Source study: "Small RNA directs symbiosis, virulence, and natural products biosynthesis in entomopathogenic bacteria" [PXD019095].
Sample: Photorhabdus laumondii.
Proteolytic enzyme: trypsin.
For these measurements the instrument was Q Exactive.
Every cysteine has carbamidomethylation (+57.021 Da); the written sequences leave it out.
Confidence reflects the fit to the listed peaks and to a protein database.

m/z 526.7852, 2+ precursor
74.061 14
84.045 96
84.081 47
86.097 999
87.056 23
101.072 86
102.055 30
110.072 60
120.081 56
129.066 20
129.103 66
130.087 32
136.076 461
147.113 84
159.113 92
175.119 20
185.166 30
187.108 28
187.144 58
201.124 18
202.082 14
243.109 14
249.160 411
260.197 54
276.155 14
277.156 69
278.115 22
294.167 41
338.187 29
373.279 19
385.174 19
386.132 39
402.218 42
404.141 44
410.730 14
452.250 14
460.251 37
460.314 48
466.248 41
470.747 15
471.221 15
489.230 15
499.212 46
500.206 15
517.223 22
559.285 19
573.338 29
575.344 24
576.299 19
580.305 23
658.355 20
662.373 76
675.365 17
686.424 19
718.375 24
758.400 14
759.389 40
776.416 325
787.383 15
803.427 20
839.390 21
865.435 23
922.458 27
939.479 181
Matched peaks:
m/z 147.113: y1
m/z 260.197: y2
m/z 373.279: y3
m/z 460.314: y4
m/z 575.344: y5
m/z 662.373: y6
m/z 776.416: y7
m/z 939.479: y8
m/z 277.156: b2
m/z 129.103: y1-H2O
m/z 130.087: y1-NH3
m/z 758.400: y7-H2O
m/z 759.389: y7-NH3
m/z 922.458: y8-NH3
m/z 249.160: a2
m/z 201.124: internal-SI
m/z 202.082: internal-NS
m/z 278.115: internal-YN
m/z 404.141: internal-NSDS
m/z 84.081: imm. K-NH3
m/z 86.097: imm. L/I
m/z 87.056: imm. N
m/z 136.076: imm. Y
Sequence: IYNSDSILK
Match confidence: firm, 99%
Runners-up: -
Modified residues: none | Formula: C47H77N11O16 | Calculated mass: 1051.5550 Da | Mass error: +0.8 ppm | Share of listed intensity explained: 71% | Backbone bonds with an ion: 8 of 8 | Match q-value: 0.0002 | Protein match: Soluble pyridine nucleotide transhydrogenase (sthA, Q7MBG9) | Position in protein: 162-170 | Taxon: Photorhabdus laumondii